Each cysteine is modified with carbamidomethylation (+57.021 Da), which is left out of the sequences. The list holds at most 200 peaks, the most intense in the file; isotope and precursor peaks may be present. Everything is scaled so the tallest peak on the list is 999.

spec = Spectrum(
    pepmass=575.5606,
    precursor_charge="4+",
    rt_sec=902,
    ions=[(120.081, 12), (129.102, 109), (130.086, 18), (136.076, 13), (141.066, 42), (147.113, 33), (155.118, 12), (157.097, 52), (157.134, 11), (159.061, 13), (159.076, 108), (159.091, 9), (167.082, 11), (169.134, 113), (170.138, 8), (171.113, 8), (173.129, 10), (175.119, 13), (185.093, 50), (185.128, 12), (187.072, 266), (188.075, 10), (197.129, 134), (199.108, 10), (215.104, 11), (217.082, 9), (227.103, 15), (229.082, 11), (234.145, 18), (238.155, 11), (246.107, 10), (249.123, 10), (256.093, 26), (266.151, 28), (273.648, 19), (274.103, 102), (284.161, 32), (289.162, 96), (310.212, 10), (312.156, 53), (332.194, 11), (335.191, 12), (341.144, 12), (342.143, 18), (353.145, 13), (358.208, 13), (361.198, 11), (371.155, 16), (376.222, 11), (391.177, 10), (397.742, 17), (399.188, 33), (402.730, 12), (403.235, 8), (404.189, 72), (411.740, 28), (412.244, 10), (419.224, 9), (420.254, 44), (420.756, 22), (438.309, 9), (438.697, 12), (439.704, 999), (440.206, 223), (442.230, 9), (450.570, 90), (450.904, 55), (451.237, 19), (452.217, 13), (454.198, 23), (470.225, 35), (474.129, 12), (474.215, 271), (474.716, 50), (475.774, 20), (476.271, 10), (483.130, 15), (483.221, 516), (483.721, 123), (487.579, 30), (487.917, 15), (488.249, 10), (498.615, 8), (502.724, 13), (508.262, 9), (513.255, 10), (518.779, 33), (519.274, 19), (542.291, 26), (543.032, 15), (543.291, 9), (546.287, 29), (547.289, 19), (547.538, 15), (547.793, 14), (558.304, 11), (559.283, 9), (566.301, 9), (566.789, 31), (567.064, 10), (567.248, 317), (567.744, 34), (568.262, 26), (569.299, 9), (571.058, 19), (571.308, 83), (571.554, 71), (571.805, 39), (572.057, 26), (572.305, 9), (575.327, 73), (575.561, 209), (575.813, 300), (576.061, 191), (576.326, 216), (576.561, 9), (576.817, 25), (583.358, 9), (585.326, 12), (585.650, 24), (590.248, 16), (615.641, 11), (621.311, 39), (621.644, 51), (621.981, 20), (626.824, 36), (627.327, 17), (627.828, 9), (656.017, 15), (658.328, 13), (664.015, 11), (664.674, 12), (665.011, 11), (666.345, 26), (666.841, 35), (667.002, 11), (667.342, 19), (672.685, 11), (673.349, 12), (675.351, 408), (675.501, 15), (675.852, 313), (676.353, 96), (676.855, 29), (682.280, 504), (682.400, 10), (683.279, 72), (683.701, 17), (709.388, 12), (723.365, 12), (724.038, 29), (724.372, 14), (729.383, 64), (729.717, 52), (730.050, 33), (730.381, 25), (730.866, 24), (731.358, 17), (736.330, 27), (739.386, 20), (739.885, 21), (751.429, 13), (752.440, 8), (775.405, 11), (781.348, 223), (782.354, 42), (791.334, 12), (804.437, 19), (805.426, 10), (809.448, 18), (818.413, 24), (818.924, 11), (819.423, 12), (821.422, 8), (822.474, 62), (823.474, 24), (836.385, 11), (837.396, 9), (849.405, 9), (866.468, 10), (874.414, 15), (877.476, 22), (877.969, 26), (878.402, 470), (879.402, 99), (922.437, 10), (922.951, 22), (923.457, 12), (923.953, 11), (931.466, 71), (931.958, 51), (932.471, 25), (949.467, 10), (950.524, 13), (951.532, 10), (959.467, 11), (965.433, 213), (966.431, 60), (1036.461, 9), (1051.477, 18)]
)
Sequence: [Delta:H(2)C(2)]-LGIKPESAQPHRPTTNPNTSK
Assignment confidence: leaning
Interpreted peaks:
* 129.102 = y1-H2O+
* 130.086 = y1-NH3+
* 147.113 = y1+
* 169.134 = a2+
* 170.138 = a2+ isotope
* 197.129 = b2+
* 234.145 = y2+
* 273.648 = y5++
* 310.212 = b3+
* 335.191 = y3+
* 376.222 = b7++
* 402.730 = b8-H2O++
* 403.235 = b8-H2O++ isotope
* 411.740 = b8++
* 412.244 = b8++ isotope
* 438.309 = b4+
* 442.230 = KPES internal
* 450.570 = y12+++
* 450.904 = y12+++ isotope
* 451.237 = y12+++ 2nd isotope
* 475.774 = b9++
* 476.271 = b9++ isotope
* 546.287 = y5+
* 547.289 = y5+ isotope
* 571.058 = parent-H2O++++
* 571.308 = parent-NH3++++
* 571.554 = parent-NH3++++ isotope
* 571.805 = parent-NH3++++ 2nd isotope
* 572.057 = parent-NH3++++ 3rd isotope
* 575.561 = parent++++
* 575.813 = parent++++ isotope
* 576.061 = parent++++ 2nd isotope
* 585.326 = b16+++
* 621.311 = y17+++
* 621.644 = y17+++ isotope
* 621.981 = y17+++ 2nd isotope
* 626.824 = y11++
* 627.327 = y11++ isotope
* 627.828 = y11++ 2nd isotope
* 664.015 = y18+++
* 666.345 = y12-H2O++
* 666.841 = y12-NH3++
* 667.342 = y12-NH3++ isotope
* 675.351 = y12++
* 675.852 = y12++ isotope
* 676.353 = y12++ 2nd isotope
* 676.855 = y12++ 3rd isotope
* 730.866 = y13-NH3++
* 739.386 = y13++
* 739.885 = y13++ isotope
* 751.429 = b7+
* 818.413 = y15++
* 822.474 = b8+
* 823.474 = b8+ isotope
* 874.414 = y16-NH3++
* 877.476 = b16++
* 922.951 = y17-NH3++
* 923.457 = y17-NH3++ isotope
* 923.953 = y17-NH3++ 2nd isotope
* 931.466 = y17++
* 950.524 = b9+
* 951.532 = b9+ isotope

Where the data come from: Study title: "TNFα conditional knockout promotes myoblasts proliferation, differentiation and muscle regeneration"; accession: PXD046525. Organism(s): Mus musculus. Nuclear/cytoplasmic protein kit extraction, sonication, acetone precipitation, trypsin digestion, DTT/IAA; nanoLC (EASY-nLC 1200, 25 cm C18, 90 min gradient) on Orbitrap Exploris 480 with FAIMS (-45/-65 V), DDA top-25 HCD. Peptides were produced with trypsin as the protease. Acquisition: HCD on Orbitrap Exploris 480.